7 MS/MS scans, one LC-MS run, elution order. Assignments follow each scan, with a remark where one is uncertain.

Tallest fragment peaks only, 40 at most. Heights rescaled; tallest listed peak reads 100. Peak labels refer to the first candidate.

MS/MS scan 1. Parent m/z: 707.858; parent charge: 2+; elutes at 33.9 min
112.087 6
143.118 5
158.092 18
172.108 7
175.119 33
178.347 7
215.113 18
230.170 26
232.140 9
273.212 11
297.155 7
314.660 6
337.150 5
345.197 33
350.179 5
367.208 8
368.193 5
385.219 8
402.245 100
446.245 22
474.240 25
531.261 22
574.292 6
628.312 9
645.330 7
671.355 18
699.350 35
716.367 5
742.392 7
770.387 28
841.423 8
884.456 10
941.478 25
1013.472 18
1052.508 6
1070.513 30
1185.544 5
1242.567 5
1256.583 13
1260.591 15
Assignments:
Imm-R-NH3 112.087
y_1-NH3 158.092
y_1 175.119
y_2-NH3 215.113
cleaved tag 230.170
y_2 232.140
internal GPAA 297.155
b_1 345.197
internal PAAAG 368.193
y_4-NH3 385.219
y_4 402.245
a_2 446.245
b_2 474.240
b_3 531.261
y_6 574.292
b_4 628.312
y_7 645.330
a_5 671.355
b_5 699.350
y_8 716.367
a_6 742.392
b_6 770.387
b_7 841.423
y_10 884.456
y_11 941.478
b_9 1013.472
y_12-H2O 1052.508
Putative peptide: [TMT6plex]-DEGPAAAGDGLGR [confident]
Bonds covered: 10 of 12 | Source protein: Solute carrier family 12 member 2 (SLC12A2, P55011) | Precursor neutral mass: 1413.701 Da

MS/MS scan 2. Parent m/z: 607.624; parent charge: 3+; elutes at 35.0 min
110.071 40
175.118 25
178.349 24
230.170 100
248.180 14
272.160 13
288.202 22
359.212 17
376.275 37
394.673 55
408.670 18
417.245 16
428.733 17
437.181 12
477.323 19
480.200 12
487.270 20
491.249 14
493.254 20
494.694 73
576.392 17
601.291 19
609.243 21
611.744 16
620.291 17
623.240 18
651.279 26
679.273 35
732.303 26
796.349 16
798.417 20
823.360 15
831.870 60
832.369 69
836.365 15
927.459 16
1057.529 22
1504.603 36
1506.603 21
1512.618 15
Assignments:
cleaved tag 230.170
y_1 376.275
y_5^2+ 428.733
y_2 477.323
b_2 491.249
y_6^2+ 493.254
y_3 576.392
y_8^2+ 601.291
b_3 620.291
b_5 836.365
Putative peptide: [TMT6plex]-C[Carbamidomethyl]TESEEEEVTK[TMT6plex] with a sodium ion in place of a proton (+21.982 Da); the site is not settled [probable]
Precursor neutral mass: 1819.850 Da

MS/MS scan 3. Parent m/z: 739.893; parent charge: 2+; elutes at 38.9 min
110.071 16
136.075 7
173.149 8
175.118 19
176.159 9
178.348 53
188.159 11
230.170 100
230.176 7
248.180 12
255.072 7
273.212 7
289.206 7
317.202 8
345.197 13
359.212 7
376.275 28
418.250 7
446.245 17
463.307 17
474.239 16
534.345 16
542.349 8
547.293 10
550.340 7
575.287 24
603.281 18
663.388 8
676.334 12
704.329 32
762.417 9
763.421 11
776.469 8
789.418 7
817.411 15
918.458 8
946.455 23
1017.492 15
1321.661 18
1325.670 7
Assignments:
cleaved tag 230.170
a_1 317.202
b_1 345.197
y_1 376.275
a_2 446.245
y_2 463.307
b_2 474.239
y_3 550.340
a_3 575.287
b_3 603.281
y_5 762.417
y_5 M+1 763.421
Putative peptide: [TMT6plex]-DEEIPDSSK[TMT6plex] as its M+1 isotope [confident]
Bonds covered: 7 of 8 | Source protein: Histone-lysine N-methyltransferase SETD2 (SETD2, Q9BYW2) | Precursor neutral mass: 1477.771 Da (M+1 peak)

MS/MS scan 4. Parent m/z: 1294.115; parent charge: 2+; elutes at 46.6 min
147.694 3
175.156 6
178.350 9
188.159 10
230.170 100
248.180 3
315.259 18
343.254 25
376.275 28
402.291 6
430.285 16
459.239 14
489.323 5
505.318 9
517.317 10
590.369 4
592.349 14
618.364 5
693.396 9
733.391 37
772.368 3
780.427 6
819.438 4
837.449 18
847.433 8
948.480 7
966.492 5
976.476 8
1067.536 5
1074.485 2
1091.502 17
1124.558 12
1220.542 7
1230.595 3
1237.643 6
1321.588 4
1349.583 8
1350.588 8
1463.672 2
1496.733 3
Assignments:
cleaved tag 230.170
a_1 315.259
b_1 343.254
y_1 376.275
a_2 402.291
b_2 430.285
a_3 489.323
y_2 505.318
b_3 517.317
a_4 590.369
y_3 592.349
b_4 618.364
y_4 693.396
b_5 733.391
y_5 780.427
y_6-H2O 819.438
y_6 837.449
b_6 847.433
y_7-H2O 948.480
y_7 966.492
b_7 976.476
y_8 1067.536
b_8-NH3 1074.485
b_8 1091.502
y_9 1124.558
b_9 1220.542
y_10 1237.643
a_10 1321.588
b_10 1349.583
b_10 M+1 1350.588
Putative peptide: [TMT6plex]-LSSTDNEDEELGTEGSTSEK[TMT6plex] as its M+1 isotope [confident]
Bonds covered: 19 of 19 | Source protein: Protein GREB1 (GREB1, Q4ZG55) | Precursor neutral mass: 2586.215 Da (M+1 peak)

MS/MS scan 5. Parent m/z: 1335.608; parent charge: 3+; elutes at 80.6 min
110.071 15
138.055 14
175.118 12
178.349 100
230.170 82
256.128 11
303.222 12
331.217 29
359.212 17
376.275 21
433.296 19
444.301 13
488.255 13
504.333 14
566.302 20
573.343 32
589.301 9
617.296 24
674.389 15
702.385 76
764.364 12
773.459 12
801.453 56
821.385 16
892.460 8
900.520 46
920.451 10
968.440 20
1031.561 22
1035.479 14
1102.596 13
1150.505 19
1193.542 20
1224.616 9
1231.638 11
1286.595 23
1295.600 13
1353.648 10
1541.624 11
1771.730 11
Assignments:
Imm-H 110.071
cleaved tag 230.170
a_1 331.217
b_1 359.212
y_1 376.275
y_2 433.296
b_2 488.255
y_3 504.333
a_3 589.301
b_3 617.296
b_4 764.364
b_5 821.385
a_6 892.460
b_6 920.451
b_7 1035.479
b_8 1150.505
y_9 1224.616
y_10 1353.648
Putative peptide: [TMT6plex]-EEEFGVDDSYSEQGAQDSPTHLEMMESELAGK[TMT6plex] as its M+1 isotope [probable]
Bonds covered: 13 of 31 | Source protein: A-kinase anchor protein 9 (AKAP9, Q99996) | Precursor neutral mass: 4003.802 Da (M+1 peak)

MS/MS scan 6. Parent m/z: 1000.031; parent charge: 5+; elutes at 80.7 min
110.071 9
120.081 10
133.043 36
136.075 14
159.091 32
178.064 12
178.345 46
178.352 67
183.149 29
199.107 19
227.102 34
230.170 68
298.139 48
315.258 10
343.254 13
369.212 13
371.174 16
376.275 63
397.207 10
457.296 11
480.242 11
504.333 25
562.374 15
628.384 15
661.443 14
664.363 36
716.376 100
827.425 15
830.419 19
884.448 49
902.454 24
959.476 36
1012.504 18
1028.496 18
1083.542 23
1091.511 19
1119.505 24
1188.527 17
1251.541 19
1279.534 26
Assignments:
Imm-H 110.071
Imm-F 120.081
Imm-C(cam) 133.043
Imm-Y 136.075
Imm-W 159.091
internal PE-CO 199.107
internal PE 227.102
cleaved tag 230.170
internal PEA 298.139
a_1 315.258
b_1 343.254
internal C[Carbamidomethyl]PI 371.174
y_1 376.275
internal PEAV 397.207
b_2 457.296
y_2 504.333
y_3 664.363
b_5 716.376
y_4 827.425
y_5 884.448
b_6 902.454
b_7 959.476
y_6 1012.504
y_7 1083.542
a_8 1091.511
b_8 1119.505
a_9 1251.541
b_9 1279.534
Putative peptide: [TMT6plex]-LNSGDWGC[Carbamidomethyl]C[Carbamidomethyl]PIPEAVC[Carbamidomethyl]C[Carbamidomethyl]SDNQHC[Carbamidomethyl]C[Carbamidomethyl]PQGFTC[Carbamidomethyl]LAQGYC[Carbamidomethyl]QK[TMT6plex] as its M+3 isotope [probable]
Bonds covered: 14 of 37 | Source protein: Progranulin (Grn, P28798) | Precursor neutral mass: 4995.119 Da (M+3 peak)

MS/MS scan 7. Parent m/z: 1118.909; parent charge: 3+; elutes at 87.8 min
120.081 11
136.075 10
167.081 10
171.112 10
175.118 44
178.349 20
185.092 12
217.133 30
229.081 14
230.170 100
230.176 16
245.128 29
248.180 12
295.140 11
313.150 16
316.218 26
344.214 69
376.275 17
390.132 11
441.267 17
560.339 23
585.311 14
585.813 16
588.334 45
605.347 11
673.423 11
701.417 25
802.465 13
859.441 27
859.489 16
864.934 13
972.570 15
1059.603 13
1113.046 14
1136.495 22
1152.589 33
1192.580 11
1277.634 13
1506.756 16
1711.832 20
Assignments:
Imm-F 120.081
internal PS-H2O 167.081
internal GL 171.112
y_1 175.118
internal PS 185.092
internal PF-CO 217.133
cleaved tag 230.170
internal PF 245.128
a_1 316.218
b_1 344.214
b_2 441.267
a_3 560.339
y_10^2+ 585.311
y_10^2+ M+1 585.813
b_3 588.334
a_4 673.423
b_4 701.417
b_5 802.465
y_7 859.441
b_6 859.489
b_7 972.570
b_8 1059.603
y_21^2+ 1113.046
y_10-NH3 1152.589
Putative peptide: [TMT6plex]-NPFLTGLSAPSPTN[Deamidated]PFGAGEPGRPTLNQMR [unlikely]; else [TMT6plex]-NPFLTGLSAPSPTNPFGAGEPGRPTLNQMR as its M+1 isotope [unlikely]
Precursor neutral mass: 3353.705 Da

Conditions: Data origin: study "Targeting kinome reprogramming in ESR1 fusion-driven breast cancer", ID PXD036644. Species listed for the study: Homo sapiens and Mus musculus. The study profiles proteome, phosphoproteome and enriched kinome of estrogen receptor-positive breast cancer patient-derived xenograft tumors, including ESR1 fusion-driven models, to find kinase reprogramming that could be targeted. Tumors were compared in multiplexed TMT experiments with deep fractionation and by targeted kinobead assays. Experimental condition: material: patient-derived xenograft tumor; clinical group: ER-positive breast cancer; fraction: 04. Digestion protease: trypsin. Which instrument and fragmentation? LTQ Orbitrap and HCD.